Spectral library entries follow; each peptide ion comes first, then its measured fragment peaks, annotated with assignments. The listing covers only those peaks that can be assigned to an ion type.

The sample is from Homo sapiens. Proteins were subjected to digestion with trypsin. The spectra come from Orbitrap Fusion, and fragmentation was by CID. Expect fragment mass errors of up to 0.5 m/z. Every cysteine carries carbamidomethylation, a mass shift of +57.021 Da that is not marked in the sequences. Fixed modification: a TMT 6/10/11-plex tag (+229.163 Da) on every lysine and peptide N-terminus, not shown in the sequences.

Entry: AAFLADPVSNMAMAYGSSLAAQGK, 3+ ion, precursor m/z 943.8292
372.2	6	b2
376.3	25	y1
415.2	6	y2-H2O
433.2	84	y2
519.3	8	b3
561.6	77	y3
615.3	18	y4-NH3 or b4-NH3
632.4	100	y4 or b4
703.3	100	y5 or b5
709.6	31	b12(2+)
775.0	32	b13(2+)
810.6	70	b14(2+)
816.4	13	y6
818.5	38	b6
819.6	13	b6+i
892.3	86	b15(2+)
903.6	13	y7
908.6	10	y16(2+)
920.7	49	b16(2+)
998.6	22	b18-H2O(2+)
1014.6	18	b8
1047.5	23	y9
1048.5	9	y9+i
1055.0	78	b19-H2O(2+) or y19-H2O(2+)
1090.6	20	b20-H2O(2+) or y20-H2O(2+)
1101.7	18	b9
1135.4	70	b21(2+)
1199.2	12	b22(2+)
1210.8	10	y10
1215.7	8	b10
1228.1	96	b23(2+)
1346.7	7	b11
1347.7	5	b11+i
1417.7	11	b12
1548.8	20	b13
1549.7	13	b13+i
1619.7	24	b14
1620.8	14	b14+i
1783.0	14	b15
Confidence: very strong

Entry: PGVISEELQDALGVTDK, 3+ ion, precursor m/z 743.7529
376.3	27	y1
491.2	26	y2
492.3	9	y2+i
592.3	65	y3
593.3	7	y3+i
596.4	7	b4
597.5	3	b4+i
649.1	9	b10(2+)
685.1	58	b11(2+)
691.6	14	y4
732.4	11	b12-H2O(2+)
748.4	4	y5
769.9	35	b13(2+)
819.6	100	b14(2+)
861.2	10	y6 or b15-H2O(2+)
870.3	77	b15(2+)
941.5	3	b7
Confidence: very strong

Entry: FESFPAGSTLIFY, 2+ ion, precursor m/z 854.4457
329.1	43	y2
442.3	15	y3
740.3	85	b4
908.4	21	b6
965.4	12	b7
966.4	7	b7+i
968.5	68	y9
1153.7	10	b9
1266.6	76	b10
1379.8	100	b11
1380.8	18	b11+i
Confidence: very strong